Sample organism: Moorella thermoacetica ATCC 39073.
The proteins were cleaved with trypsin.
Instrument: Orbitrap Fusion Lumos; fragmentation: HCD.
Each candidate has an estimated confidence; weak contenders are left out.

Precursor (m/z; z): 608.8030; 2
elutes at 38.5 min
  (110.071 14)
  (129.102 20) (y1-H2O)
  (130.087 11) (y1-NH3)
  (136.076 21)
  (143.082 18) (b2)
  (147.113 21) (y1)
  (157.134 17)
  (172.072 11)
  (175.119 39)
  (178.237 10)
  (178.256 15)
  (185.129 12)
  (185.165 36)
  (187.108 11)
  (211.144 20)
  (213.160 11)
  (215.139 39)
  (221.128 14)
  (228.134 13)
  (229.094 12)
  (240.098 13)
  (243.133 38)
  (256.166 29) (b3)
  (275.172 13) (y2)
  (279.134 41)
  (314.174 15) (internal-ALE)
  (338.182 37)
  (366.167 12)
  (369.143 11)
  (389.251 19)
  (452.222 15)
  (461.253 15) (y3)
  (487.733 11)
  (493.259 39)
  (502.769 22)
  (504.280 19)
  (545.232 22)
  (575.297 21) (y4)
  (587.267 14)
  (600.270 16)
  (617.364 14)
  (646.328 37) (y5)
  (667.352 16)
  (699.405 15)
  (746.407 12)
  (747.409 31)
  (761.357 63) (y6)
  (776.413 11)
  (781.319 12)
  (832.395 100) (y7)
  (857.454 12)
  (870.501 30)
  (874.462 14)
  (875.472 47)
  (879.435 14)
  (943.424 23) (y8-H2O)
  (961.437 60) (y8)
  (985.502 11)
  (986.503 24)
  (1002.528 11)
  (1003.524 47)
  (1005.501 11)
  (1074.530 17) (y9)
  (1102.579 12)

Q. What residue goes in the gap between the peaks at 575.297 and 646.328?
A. The spacing comes out at 71.031. That corresponds to alanine (A), residue mass 71.037.

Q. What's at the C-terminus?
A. K, lysine.

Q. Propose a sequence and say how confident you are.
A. AALEAN[Deamidated]ANWQK 0.99

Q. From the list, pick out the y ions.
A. y1, y2, y3, y4, y5, y6, y7, y8 and y9.

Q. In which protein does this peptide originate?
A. BREX system P-loop protein BrxC (Moth_2242, Q2RGB0), residues 1032 to 1042; number of other genes with the same peptide: 1.

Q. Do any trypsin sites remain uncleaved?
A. No missed sites.

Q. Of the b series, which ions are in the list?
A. b2 and b3.